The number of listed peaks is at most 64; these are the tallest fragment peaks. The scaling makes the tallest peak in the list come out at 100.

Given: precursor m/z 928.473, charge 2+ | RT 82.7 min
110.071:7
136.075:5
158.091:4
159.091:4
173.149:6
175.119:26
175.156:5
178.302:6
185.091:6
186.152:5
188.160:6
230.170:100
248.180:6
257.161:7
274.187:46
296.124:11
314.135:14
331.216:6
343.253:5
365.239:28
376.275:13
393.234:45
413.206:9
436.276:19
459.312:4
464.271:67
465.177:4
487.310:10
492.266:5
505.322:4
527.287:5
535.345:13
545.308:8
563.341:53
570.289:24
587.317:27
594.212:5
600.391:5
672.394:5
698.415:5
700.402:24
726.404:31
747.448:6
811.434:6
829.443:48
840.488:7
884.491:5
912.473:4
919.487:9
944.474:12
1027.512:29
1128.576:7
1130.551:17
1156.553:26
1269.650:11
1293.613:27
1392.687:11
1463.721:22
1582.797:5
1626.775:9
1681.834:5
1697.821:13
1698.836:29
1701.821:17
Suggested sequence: [TMT6plex]-YAVYWDELPSEVR
How sure: 99%
Not ruled out: none close
Modified residues: a TMT 6/10/11-plex tag on the N-terminus
Elemental formula: C84[13C]4H127N18[15N]O25
Calculated monoisotopic mass: 1854.9355 Da
Explained intensity: 77%
Bond coverage: 10 of 12
Source protein: Triacylglycerol hydrolase DDHD2 (Ddhd2, Q80Y98)
Residues: 99-111
Species: Mus musculus
Peak assignments: y1 at 175.12; y2 at 274.19; y5 at 587.32; y6 at 700.40; y7 at 829.44; y8 at 944.47; y9 at 1130.55; y10 at 1293.61; y11 at 1392.69; y12 at 1463.72; b1 at 393.23; b2 at 464.27; b3 at 563.34; b4 at 726.40; b6 at 1027.51; b7 at 1156.55; b8 at 1269.65; b12 at 1681.83; y1-NH3 at 158.09; y2-NH3 at 257.16; y5-NH3 at 570.29; y7-H2O at 811.43; a1 at 365.24; a2 at 436.28; a3 at 535.35; internal-PS at 185.09; internal-PSE-H2O at 296.12; internal-PSE at 314.14; internal-PSEV at 413.21; internal-YWD at 465.18; imm. Y at 136.08; imm. W at 159.09; whole tag at 230.17

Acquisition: Organisms in this study: Homo sapiens and Mus musculus. Conditions of this sample: method: TMT isobaric labelling, high pH reversed-phase fractionation, nanoLC-MS/MS DDA; fraction: fraction 11. enzyme=trypsin. The data were collected using HCD fragmentation.